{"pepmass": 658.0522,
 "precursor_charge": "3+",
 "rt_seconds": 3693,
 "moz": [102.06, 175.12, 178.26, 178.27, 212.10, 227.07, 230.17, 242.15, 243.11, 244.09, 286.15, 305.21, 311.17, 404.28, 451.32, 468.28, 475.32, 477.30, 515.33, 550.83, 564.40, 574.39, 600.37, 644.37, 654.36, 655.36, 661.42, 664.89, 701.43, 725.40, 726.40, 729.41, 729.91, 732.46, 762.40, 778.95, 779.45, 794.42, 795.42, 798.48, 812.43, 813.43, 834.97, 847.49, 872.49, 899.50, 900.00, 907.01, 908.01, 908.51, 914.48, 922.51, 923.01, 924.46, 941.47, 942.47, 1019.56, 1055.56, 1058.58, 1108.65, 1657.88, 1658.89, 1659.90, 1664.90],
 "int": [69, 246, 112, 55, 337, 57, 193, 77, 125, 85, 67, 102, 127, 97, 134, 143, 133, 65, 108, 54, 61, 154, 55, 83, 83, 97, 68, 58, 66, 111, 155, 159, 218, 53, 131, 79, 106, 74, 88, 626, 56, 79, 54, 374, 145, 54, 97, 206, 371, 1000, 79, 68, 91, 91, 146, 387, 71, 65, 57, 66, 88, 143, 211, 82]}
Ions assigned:
175.12  y1+ +R
515.33  y4+ +VIQ
644.37  y5+ +E
872.49  y7+ +VE
1019.56  y8+ +F
477.30  b3++ +[TMTpro]-SK[TMTpro]E
550.83  b4++ +F
600.37  b5++ +V
664.89  b6++ +E
729.41  b7++ +E
778.95  b8++ +V
286.15  y2-NH3+
102.06  imm E
305.21  whole tag
729.91  b7++ isotope
779.45  b8++ isotope
Possible sequences:
#1 [TMTpro]-SK[TMTpro]EFVEEVIQR (90%)
Modifications: a TMTpro tag on the N-terminus and a TMTpro tag on K2; Chemical formula: C76[13C]14H148N18[15N]4O26; Calculated mass: 1971.1286 Da; Intensity explained: 19%; Bond coverage: 7 of 10; Organism: Mus musculus; Measured neutral mass: 1971.135 Da

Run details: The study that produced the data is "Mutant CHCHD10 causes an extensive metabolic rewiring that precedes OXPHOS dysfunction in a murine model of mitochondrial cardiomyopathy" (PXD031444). The sample originates from Mus musculus. Experimental condition: material: heart. Digested with trypsin. The measurements used Orbitrap Fusion Lumos as the mass spectrometer and HCD for fragmentation.